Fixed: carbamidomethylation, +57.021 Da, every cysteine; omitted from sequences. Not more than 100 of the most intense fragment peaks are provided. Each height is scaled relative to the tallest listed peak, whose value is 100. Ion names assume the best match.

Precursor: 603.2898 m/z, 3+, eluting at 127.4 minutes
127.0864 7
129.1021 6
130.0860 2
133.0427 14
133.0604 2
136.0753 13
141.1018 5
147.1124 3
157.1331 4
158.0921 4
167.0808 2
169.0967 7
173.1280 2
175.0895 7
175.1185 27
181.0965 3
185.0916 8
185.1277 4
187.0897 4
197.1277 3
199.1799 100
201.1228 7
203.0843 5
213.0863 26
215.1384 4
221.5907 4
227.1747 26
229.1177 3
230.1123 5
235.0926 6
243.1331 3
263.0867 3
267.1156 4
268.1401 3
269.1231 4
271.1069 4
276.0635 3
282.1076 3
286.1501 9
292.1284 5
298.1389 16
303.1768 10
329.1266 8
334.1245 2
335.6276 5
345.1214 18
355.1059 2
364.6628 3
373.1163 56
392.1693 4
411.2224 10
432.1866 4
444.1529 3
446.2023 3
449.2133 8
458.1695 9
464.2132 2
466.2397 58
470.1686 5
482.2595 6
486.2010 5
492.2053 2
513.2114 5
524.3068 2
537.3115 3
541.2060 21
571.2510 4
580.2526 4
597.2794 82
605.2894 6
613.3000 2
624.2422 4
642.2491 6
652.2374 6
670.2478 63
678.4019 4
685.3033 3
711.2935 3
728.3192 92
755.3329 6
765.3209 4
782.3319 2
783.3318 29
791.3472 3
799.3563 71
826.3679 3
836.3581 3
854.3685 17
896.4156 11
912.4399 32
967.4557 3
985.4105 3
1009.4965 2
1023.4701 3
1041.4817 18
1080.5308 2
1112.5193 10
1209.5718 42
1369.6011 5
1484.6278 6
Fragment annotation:
175.1185  y(1)
303.1768  y(2)
466.2397  y(3)
597.2794  y(4)
728.3192  y(5)
364.6628  y(5) 2+
799.3563  y(6)
912.4399  y(7)
1041.4817  y(8)
1112.5193  y(9)
1209.5718  y(10)
605.2894  y(10) 2+
1369.6011  y(11)
685.3033  y(11) 2+
1484.6278  y(12)
791.3472  y(13) 2+
227.1747  b(2)
896.4156  b(8)
1009.4965  b(9)
1080.5308  b(10)
158.0921  y(1)-NH3
286.1501  y(2)-NH3
449.2133  y(3)-NH3
580.2526  y(4)-NH3
711.2935  y(5)-NH3
782.3319  y(6)-NH3
1023.4701  y(8)-H2O
199.1799  a(2)
141.1018  internal-PA-CO
157.1331  internal-LA-CO
169.0967  internal-PA
175.0895  internal-AM-CO
185.0916  internal-PD-CO
185.1277  internal-LA
203.0843  internal-AM
213.0863  internal-PD
215.1384  internal-EL-CO
235.0926  internal-MM-CO
243.1331  internal-EL
263.0867  internal-MM
276.0635  internal-DC
292.1284  internal-YQ
298.1389  internal-PAE
329.1266  internal-CPA
334.1245  internal-AMM
373.1163  internal-PDC
411.2224  internal-PAEL
444.1529  internal-DCPA
458.1695  internal-CPAE
470.1686  internal-PDCP
482.2595  internal-PAELA
486.2010  internal-IPDC
541.2060  internal-PDCPA
613.3000  internal-PAELAM
670.2478  internal-PDCPAE
133.0427  immonium C(cam)
136.0753  immonium Y
What it could be:
- LIPDCPAELAMMYQR | high, 99%
Chemical formula: C78H126N20O23S3
Intensity explained: 82%
Backbone bonds with an ion: 13 of 14
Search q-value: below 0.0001
Precursor neutral mass: 1806.848 Da
Stretches of unproven order: none

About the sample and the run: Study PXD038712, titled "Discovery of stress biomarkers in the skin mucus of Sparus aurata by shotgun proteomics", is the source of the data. The sample analysed here came from Sparus aurata. Experimental condition: material: skin mucus; treatment: hypoxia. For digestion, trypsin was used. Acquired on Q Exactive.